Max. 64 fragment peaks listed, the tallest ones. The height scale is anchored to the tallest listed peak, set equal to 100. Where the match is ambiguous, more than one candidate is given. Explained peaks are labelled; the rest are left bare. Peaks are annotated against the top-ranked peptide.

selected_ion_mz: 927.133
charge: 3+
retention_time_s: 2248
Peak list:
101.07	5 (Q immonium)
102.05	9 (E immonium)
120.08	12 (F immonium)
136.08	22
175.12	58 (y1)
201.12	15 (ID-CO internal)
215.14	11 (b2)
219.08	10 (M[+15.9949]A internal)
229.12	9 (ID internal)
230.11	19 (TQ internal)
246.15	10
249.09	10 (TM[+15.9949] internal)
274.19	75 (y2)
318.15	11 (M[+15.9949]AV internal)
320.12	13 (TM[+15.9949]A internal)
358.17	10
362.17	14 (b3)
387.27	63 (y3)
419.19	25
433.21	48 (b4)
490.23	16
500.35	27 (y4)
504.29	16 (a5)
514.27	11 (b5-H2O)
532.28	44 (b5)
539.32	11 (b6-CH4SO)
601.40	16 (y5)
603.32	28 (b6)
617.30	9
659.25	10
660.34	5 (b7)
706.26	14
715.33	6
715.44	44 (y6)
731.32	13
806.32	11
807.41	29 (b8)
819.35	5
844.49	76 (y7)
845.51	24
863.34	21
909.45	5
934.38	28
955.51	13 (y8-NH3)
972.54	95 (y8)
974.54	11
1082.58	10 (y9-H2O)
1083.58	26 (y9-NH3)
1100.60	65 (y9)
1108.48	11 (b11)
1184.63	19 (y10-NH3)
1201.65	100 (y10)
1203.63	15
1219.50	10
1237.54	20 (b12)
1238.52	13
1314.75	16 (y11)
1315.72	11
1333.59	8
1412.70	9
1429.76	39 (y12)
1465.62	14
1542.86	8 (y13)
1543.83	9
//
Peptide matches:
1. ITM[+15.9949]AVAGFGDEEIDITQQENTLIVR, very high
Elemental formula: C119H195N31O43S
Monoisotopic mass: 2778.3746 Da
Intensity explained: 77%
Backbone bonds with an ion: 21 of 24
Species: Vibrio cholerae
Order not shown by the fragments: I1-T2, G9-E11

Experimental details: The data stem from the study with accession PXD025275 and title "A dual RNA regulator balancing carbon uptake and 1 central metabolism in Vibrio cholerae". Organism(s): Vibrio cholerae O1 biovar El Tor str. N16961. Sample details: material: cell lysate immunoprecipitate; genotype: wild type with empty vector control; treatment: anti-FLAG pull-down; medium: LB; time: mid-log phase. Digestion of the proteins employed trypsin. Fragment spectra were generated by HCD and measured on Q Exactive Plus.